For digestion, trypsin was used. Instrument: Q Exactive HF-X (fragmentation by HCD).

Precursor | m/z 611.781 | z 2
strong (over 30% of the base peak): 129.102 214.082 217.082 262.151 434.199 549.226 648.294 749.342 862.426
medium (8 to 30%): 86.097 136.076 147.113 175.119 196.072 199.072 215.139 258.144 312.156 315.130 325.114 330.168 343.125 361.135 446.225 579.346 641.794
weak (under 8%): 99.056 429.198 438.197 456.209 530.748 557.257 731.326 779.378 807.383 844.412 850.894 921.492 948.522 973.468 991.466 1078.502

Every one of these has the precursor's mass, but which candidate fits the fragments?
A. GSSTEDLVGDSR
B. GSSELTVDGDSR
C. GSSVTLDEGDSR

B.

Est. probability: 99%
Fragment ions:
175.12,y1
262.15,y2
434.20,y4
549.23,y5
648.29,y6
749.34,y7
862.43,y8
991.47,y9
1078.50,y10
361.14,b4
731.33,y7-H2O
844.41,y8-H2O
530.75,y10-H2O^2
214.08,b3-H2O
343.13,b4-H2O
456.21,b5-H2O
557.26,b6-H2O
199.07,int. SE-H2O
215.14,int. LT
217.08,int. SE
312.16,int. SEL-H2O
330.17,int. SEL
86.10,imm L/I